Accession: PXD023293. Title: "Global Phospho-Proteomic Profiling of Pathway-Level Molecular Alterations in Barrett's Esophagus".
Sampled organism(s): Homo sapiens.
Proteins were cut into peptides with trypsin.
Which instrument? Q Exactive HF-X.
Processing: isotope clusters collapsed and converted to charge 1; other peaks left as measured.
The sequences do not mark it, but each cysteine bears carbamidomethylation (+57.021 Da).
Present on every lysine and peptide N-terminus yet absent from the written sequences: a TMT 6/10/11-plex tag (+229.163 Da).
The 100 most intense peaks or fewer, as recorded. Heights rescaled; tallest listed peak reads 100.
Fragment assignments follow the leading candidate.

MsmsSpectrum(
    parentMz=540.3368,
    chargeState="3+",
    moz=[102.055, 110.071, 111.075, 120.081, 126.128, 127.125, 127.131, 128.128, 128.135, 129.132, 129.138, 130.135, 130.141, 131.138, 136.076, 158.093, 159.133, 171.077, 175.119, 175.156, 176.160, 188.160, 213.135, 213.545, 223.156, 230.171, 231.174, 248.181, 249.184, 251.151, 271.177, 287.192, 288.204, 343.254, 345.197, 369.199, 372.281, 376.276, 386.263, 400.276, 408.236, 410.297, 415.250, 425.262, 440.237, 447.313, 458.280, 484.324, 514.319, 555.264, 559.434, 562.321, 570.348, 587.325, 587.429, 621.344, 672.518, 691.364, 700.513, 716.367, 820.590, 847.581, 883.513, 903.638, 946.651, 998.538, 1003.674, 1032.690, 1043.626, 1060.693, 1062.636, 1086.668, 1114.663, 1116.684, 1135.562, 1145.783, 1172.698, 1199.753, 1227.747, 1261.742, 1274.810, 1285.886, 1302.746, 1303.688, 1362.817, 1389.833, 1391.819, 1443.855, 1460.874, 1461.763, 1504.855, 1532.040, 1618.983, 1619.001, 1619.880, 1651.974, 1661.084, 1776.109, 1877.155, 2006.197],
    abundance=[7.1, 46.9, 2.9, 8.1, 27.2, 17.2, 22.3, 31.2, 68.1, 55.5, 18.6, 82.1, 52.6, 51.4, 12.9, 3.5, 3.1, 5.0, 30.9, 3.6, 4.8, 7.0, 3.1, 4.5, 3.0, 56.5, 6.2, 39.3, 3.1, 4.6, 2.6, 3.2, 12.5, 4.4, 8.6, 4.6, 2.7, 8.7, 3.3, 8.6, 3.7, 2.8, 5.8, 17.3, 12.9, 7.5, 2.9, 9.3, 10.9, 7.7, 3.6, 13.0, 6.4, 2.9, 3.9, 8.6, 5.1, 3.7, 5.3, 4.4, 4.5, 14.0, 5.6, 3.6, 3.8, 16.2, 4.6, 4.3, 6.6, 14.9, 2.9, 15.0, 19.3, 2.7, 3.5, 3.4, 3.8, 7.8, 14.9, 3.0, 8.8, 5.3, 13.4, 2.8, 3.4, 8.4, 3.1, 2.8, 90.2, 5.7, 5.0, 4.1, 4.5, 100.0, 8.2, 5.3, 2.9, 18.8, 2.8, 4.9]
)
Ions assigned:
y1 +K: 376.276
y2 +A: 447.313
y4 +VK: 903.638
y5 +E: 1032.690
y7 +LE: 1274.810
b1 +D: 345.197
b2 +L: 458.280
b3 +E: 587.325
b4 +E: 716.367
b6 +VK: 1172.698
parent: 1619.001
immonium E: 102.055
whole tag: 230.171
reporter ion: 126.128
reporter ion: 127.125
reporter ion: 127.131
reporter ion: 128.128
reporter ion: 128.135
reporter ion: 129.132
reporter ion: 129.138
reporter ion: 130.135
reporter ion: 130.141
reporter ion: 131.138
whole tag 13C: 231.174
Candidates, best first:
1. DLEEVKAK, fairly high
Calculated mass: 1617.9910 Da | Precursor error: -1.5 ppm | Matched intensity: 49% | Bonds covered: 6 of 7 | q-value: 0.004 | Protein: Apolipoprotein A-I (APOA1, P02647) | Protein positions: 113-120 | Protein's organism: Homo sapiens | Precursor neutral mass: 1617.989 Da | Order not shown by the fragments: V5-K6